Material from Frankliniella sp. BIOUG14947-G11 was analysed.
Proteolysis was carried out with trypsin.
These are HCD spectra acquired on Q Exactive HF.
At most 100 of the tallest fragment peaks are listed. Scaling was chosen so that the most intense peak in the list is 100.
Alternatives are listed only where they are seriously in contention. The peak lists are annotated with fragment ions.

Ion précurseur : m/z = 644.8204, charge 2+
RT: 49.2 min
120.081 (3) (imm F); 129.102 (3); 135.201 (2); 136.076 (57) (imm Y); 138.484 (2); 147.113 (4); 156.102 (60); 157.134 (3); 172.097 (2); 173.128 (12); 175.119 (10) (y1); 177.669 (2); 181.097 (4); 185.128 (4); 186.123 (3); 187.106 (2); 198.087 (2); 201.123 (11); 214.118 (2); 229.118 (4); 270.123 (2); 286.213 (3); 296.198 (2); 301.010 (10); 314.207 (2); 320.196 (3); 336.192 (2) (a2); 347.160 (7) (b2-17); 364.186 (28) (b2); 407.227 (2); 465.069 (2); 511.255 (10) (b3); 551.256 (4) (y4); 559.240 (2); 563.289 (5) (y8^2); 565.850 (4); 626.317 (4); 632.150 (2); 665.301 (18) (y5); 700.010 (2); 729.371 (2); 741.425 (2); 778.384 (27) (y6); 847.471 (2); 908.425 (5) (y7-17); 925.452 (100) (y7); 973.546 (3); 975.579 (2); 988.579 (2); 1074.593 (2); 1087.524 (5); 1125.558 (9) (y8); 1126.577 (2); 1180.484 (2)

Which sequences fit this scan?
#1 YK[Lactyl]FLNNFDR (prob. 90%)

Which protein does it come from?
1,4-alpha-glucan branching enzyme (LOC113214750, A0A6J1TGP1, Frankliniella occidentalis), residues 569 to 577.